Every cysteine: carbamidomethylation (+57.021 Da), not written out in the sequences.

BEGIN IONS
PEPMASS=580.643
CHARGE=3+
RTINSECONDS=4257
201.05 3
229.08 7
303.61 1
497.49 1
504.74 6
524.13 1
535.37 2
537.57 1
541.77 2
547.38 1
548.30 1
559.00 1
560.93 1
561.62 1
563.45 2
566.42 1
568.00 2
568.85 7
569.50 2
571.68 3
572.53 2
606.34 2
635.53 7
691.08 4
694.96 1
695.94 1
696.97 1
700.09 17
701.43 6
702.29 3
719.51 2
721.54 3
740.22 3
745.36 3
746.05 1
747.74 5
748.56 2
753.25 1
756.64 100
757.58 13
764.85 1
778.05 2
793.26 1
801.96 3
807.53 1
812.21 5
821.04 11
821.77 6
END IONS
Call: DLMHTPTAKKLAEER 95%
Formula: C74H126N22O24S | Calculated mass: 1738.9036 Da | Bonds covered: 3 of 14 | Measured neutral mass: 1738.907 Da
Peak identities: 201.05 a2 | 229.08 b2 | 504.74 y13+++ | 691.08 y12++ | 745.36 y6 | 756.64 y13++

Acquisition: The sample was sourced from Staphylococcus aureus subsp. aureus str. Newman. Peptides were generated by digestion with trypsin. The technique used to fragment the peptides was CID. Low-resolution MS/MS; allow 0.5 m/z on fragment masses.